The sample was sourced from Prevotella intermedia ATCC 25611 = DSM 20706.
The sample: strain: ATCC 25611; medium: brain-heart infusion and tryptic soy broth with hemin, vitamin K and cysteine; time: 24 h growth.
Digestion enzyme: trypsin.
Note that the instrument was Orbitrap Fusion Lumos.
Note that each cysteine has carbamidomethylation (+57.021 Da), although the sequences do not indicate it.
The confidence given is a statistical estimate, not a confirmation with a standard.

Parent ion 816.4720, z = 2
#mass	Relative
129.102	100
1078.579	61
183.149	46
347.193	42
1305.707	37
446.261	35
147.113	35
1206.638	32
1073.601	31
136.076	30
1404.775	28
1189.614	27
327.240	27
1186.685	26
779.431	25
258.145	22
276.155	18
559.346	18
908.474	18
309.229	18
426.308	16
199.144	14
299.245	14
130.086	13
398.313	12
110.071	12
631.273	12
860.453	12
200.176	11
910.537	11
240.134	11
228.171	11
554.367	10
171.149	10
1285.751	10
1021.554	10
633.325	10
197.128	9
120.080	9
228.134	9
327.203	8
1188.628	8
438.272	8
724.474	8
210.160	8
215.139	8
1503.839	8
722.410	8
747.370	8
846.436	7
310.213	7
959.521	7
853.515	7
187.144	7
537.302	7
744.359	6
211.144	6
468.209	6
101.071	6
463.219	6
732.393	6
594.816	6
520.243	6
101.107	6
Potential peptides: {"KVVVQGLEGYIVAEK": 0.99}
Elemental formula: C75H126N18O22 | Monoisotopic mass: 1630.9294 Da | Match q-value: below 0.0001 | Measured neutral mass: 1630.929 Da | Stretches of unproven order: none
Marked peaks:
mz,ion
147.11,y1 +K
276.16,y2 +E
347.19,y3 +A
446.26,y4 +V
559.35,y5 +I
722.41,y6 +Y
779.43,y7 +G
908.47,y8 +E
1021.55,y9 +L
1078.58,y10 +G
1206.64,y11 +Q
1305.71,y12 +V
1404.78,y13 +V
1503.84,y14 +V
228.17,b2 +KV
327.24,b3 +V
426.31,b4 +V
554.37,b5 +Q
724.47,b7 +GL
853.52,b8 +E
910.54,b9 +G
1073.60,b10 +Y
537.30,b10^2+
1186.69,b11 +I
1285.75,b12 +V
129.10,y1-H2O
130.09,y1-NH3
258.15,y2-H2O
1188.63,y11-H2O
1189.61,y11-NH3
594.82,y11-H2O^2+
210.16,b2-H2O
211.14,b2-NH3
309.23,b3-H2O
310.21,b3-NH3
101.11,a1
200.18,a2
299.25,a3
398.31,a4
171.15,internal-VV-CO
199.14,internal-VV
228.13,internal-VQ
327.20,internal-VVQ
463.22,internal-LEGY
101.07,immonium Q
136.08,immonium Y